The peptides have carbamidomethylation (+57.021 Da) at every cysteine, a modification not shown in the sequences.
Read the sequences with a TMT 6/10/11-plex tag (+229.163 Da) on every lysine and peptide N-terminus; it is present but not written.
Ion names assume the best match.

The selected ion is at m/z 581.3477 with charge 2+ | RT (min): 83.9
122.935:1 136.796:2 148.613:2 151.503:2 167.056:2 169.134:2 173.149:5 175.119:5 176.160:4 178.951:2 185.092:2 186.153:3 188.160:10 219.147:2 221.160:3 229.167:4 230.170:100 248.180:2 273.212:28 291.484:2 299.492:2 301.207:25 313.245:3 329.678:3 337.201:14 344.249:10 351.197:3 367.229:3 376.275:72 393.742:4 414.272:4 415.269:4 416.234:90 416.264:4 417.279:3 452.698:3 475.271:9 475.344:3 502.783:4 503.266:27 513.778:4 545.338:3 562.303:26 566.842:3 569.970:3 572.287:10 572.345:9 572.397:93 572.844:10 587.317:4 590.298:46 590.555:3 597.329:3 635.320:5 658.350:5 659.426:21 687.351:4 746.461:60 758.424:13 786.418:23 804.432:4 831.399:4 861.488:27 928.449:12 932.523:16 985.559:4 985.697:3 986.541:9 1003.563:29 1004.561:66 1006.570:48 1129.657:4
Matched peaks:
mz,ion
185.09,int SP
230.17,cleaved tag
273.21,a1
301.21,b1
376.28,y1
416.23,b2
475.27,a3
475.34,y2
503.27,b3
562.30,a4
572.29,b4-H2O
572.35,prec-H2O(2+)
572.40,y3
572.84,prec-H2O(2+)+i
590.30,b4
659.43,y4
687.35,b5
746.46,y5
758.42,a6
786.42,b6
861.49,y6
Peptide call: ADSSPVK 0.99
Mods: only the fixed ones
Chemical formula: C45[13C]8H90N10[15N]2O16
Calculated monoisotopic mass: 1160.6807 Da
Mass error: +0.1 ppm
Explained intensity: 67%
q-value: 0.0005
Precursor neutral mass: 1160.681 Da

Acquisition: Source species: Homo sapiens. Conditions of this sample: material: lung tissue; clinical group: never-smoker lung adenocarcinoma without EGFR or ALK alteration; extract: tryptic peptides, high-pH reversed-phase fraction, global proteome; fraction: 10. Digestion: trypsin. Instrument and fragmentation method: Q Exactive, HCD.